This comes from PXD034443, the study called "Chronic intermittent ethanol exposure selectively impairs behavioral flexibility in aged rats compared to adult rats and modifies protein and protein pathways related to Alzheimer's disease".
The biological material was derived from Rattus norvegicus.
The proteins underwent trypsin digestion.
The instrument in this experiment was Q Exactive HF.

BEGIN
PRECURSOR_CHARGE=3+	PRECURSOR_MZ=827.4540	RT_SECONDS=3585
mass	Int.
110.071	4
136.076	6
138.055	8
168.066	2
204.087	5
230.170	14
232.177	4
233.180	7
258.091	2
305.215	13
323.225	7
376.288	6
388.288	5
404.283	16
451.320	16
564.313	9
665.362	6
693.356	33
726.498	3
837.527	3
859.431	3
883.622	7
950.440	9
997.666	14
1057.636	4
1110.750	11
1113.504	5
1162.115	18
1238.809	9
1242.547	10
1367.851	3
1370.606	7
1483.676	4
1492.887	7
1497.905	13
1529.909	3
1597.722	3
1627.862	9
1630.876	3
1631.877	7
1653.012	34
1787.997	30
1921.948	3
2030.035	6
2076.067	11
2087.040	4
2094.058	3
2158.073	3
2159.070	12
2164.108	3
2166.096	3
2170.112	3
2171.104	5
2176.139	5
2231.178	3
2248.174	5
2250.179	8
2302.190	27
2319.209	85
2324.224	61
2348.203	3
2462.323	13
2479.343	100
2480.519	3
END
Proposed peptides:
1. [TMTpro]-VC[Carbamidomethyl]EPC[Carbamidomethyl]YEQLNK[TMTpro]K[TMTpro] (prob. 0.99)
Formula: C90[13C]21H181N21[15N]6O31S2 | Calculated monoisotopic mass: 2479.3385 Da | Mass error: +0.7 ppm | Explained intensity: 30% | Bonds covered: 10 of 11 | Organism: Rattus norvegicus | Residues whose order the peaks leave open: P4-C5
Peak assignments: {"y1": 451.320, "y2": 883.622, "y3": 997.666, "y4": 1110.750, "y5": 1238.809, "y6": 1367.851, "y9": 1787.997, "b1": 404.283, "b2": 564.313, "b3": 693.356, "b5": 950.440, "b6": 1113.504, "b7": 1242.547, "b8": 1370.606, "b9": 1483.676, "b10": 1597.722, "b11": 2030.035, "a1": 376.288, "a3": 665.362, "Y immonium": 136.076, "cleaved tag": 305.215}